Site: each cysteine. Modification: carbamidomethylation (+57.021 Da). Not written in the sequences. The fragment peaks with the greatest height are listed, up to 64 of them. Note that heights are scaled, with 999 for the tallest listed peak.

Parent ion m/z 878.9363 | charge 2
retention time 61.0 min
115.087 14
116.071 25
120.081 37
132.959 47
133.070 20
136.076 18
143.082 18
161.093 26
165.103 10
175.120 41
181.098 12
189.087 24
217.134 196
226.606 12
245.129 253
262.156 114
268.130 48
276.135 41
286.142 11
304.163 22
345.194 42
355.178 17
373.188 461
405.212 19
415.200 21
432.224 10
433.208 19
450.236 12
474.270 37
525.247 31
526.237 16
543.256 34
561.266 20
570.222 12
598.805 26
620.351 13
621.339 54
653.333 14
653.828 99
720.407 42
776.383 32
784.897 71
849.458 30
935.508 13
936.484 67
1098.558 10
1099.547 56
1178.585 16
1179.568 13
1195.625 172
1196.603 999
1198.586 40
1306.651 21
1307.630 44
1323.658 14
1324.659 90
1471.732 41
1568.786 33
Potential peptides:
1. STPFQPYSEVFGIQ[+0.9840]R (prob. 50%)
2. STPFQPYSEVFGLQ[+0.9840]R (prob. 50%)
Leucine and isoleucine cannot be told apart here.
Peak labels (best match): F immonium (120.081) | Y immonium (136.076) | a(2) (161.093) | y(1) (175.120) | b(2) (189.087) | internal PF-CO (217.134) | internal PF (245.129) | b(3)-H2O (268.130) | internal FQ (276.135) | b(3) (286.142) | y(2) (304.163) | internal PFQ (373.188) | a(4) (405.212) | b(4)-H2O (415.200) | b(4) (433.208) | y(4) (474.270) | b(5)-H2O (543.256) | b(5) (561.266) | y(10)(2+) (598.805) | y(5) (621.339) | y(11)-H2O(2+) (653.828) | y(6) (720.407) | y(13)-NH3(2+) (776.383) | y(13)(2+) (784.897) | y(7) (849.458) | y(8) (936.484) | y(9) (1099.547) | y(10)-H2O (1178.585) | y(10)-NH3 (1179.568) | y(10) (1196.603) | y(11)-H2O (1306.651) | y(11)-NH3 (1307.630) | y(11) (1324.659) | y(12) (1471.732) | y(13) (1568.786)

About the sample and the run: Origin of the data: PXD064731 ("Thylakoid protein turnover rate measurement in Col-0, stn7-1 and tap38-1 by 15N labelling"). The sample material stems from Arabidopsis thaliana. Sample details: strain: Col-0; genotype: wild type; treatment: 15N metabolic labelling. Enzyme used for proteolysis: trypsin. Acquisition: HCD on Orbitrap Exploris 240.